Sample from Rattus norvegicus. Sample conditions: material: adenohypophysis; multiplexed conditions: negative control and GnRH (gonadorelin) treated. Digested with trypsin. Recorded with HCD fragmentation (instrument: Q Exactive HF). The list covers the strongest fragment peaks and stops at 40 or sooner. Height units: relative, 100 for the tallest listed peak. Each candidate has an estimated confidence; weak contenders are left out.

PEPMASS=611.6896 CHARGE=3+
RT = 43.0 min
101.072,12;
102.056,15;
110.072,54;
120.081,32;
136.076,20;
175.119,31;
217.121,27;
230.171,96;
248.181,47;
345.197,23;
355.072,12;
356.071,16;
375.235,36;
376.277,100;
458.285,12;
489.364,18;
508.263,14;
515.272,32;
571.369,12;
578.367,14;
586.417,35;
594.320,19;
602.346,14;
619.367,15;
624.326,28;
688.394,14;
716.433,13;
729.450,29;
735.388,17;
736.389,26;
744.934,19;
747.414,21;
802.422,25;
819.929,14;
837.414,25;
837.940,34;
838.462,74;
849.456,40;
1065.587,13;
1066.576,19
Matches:
  (tmt)-DILAQSPAAEPLK(tmt) with a sodium ion in place of a proton (+21.982 Da) (unlocalised) - 90%
What each peak is: 376.277: y1; 489.364: y2; 586.417: y3; 688.394: y11²⁺; 744.934: y12²⁺; 345.197: b1; 458.285: b2; 571.369: b3; 101.072: imm(Q); 230.171: intact tag